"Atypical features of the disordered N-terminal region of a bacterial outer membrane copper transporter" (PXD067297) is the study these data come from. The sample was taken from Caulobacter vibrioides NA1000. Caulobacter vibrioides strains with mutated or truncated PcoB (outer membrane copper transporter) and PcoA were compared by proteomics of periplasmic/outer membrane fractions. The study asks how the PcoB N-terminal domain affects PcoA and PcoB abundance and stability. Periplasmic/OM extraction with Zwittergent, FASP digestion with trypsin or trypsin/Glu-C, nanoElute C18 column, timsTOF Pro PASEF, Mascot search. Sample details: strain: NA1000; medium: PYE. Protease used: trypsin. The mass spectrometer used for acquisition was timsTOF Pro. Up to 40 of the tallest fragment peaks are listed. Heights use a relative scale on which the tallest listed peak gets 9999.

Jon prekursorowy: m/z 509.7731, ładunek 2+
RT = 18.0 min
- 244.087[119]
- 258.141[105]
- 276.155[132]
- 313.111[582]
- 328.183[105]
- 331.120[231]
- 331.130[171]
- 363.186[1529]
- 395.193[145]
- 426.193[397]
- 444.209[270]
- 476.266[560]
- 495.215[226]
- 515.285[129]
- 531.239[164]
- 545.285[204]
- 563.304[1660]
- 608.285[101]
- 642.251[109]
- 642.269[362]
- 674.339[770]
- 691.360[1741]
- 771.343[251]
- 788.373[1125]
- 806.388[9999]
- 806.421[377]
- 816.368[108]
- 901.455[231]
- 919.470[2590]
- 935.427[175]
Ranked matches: {"VIDQSISEK": "99%"}
Calculated monoisotopic mass: 1017.5342 Da
Precursor mass error: -2.5 ppm
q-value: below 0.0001
Protein's organism: Caulobacter vibrioides
Measured neutral mass: 1017.532 Da
Cleavage: one end was not made by the enzyme
Residues whose order the peaks leave open: E8-K9
Peak assignments:
y2 276.16
y3 363.19
y4 476.27
y5 563.30
y6 691.36
y7 806.39
y8 919.47
b3 328.18
y2-H2O 258.14
y5-H2O 545.29
y6-NH3 674.34
y7-H2O 788.37
y8-H2O 901.46
int(IDQS) 444.21